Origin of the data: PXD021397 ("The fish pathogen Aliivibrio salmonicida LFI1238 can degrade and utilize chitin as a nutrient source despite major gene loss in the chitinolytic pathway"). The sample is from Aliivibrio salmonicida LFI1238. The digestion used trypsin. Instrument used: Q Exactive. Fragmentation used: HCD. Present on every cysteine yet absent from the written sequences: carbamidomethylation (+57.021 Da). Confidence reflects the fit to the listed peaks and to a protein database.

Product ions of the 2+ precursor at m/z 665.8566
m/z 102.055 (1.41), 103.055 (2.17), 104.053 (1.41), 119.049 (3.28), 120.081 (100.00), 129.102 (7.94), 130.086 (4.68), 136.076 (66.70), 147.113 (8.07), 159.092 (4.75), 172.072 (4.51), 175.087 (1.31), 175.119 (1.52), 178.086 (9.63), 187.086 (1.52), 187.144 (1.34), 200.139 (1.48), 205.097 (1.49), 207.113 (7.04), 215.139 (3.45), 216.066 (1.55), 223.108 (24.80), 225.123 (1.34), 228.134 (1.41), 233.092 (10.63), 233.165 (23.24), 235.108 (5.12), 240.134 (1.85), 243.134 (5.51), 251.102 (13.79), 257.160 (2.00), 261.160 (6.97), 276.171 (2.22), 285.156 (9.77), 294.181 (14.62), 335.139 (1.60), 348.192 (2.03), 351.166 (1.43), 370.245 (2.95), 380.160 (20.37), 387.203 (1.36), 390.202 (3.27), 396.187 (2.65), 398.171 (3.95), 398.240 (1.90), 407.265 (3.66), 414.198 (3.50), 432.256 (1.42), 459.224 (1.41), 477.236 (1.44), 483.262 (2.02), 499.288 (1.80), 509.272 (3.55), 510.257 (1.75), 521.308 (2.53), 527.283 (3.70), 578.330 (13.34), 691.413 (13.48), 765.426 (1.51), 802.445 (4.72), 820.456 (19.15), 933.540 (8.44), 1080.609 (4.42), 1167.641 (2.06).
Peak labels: y1 = 147.113; y2 = 294.181; y3 = 407.265; y4 = 521.308; y5 = 578.330; y6 = 691.413; y7 = 820.456; y8 = 933.540; y9 = 1080.609; y10 = 1167.641; b2 = 251.102; b3 = 398.171; y1-H2O = 129.102; y1-NH3 = 130.086; y2-H2O = 276.171; y7-H2O = 802.445; b2-H2O = 233.092; b3-H2O = 380.160; a2 = 223.108; int. GN = 172.072; int. NI-CO = 200.139; int. SF-CO = 207.113; int. IE-CO = 215.139; int. IE-H2O = 225.123; int. NI = 228.134; int. FI-CO = 233.165; int. SF = 235.108; int. IE = 243.134; int. FI = 261.160; int. LGN = 285.156; int. SFI = 348.192; int. FIE = 390.202; int. LGNI = 398.240; int. ELGN = 414.198; int. SFIE = 477.236; Imm-E = 102.055; Imm-F = 120.081; Imm-Y = 136.076
Possible sequences:
* YSFIELGNIFK (0.99)
Mods: none
Elemental formula: C65H95N13O17
Explained intensity: 88%
Cleavages seen: 10 of 10
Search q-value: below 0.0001
Protein match: Lipoprotein NlpI (nlpI, B6ENE7)
Position in protein: 275-285
Species: Aliivibrio salmonicida
Observed mass: 1329.699 Da
Order not shown by the fragments: none